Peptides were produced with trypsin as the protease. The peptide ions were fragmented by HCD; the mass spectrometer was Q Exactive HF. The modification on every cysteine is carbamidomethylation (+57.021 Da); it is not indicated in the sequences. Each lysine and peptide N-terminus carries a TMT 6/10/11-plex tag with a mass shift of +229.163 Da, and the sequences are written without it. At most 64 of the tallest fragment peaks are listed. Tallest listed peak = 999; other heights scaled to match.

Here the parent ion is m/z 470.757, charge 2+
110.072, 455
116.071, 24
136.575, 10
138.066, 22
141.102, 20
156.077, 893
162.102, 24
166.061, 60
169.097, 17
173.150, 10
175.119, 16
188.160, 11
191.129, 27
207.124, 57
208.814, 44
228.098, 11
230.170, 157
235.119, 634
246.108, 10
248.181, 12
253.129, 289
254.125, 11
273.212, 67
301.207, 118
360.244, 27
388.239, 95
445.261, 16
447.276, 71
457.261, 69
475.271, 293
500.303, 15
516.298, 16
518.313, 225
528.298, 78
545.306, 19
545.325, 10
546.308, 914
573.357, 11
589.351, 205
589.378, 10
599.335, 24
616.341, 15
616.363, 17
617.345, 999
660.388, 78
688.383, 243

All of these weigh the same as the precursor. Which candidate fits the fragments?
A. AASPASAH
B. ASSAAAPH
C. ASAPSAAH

Which one? B, ASSAAAPH.

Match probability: 99%
Peaks accounted for:
156.077: y1
253.129: y2
301.207: b1
388.239: b2
475.271: b3
546.308: b4
617.345: b5
688.383: b6
138.066: y1-H2O
235.119: y2-H2O
457.261: b3-H2O
528.298: b4-H2O
599.335: b5-H2O
273.212: a1
360.244: a2
447.276: a3
518.313: a4
589.351: a5
660.388: a6
141.102: int AP-CO
169.097: int AP
228.098: int SSA-H2O
246.108: int SSA
110.072: Imm-H
230.170: tag ion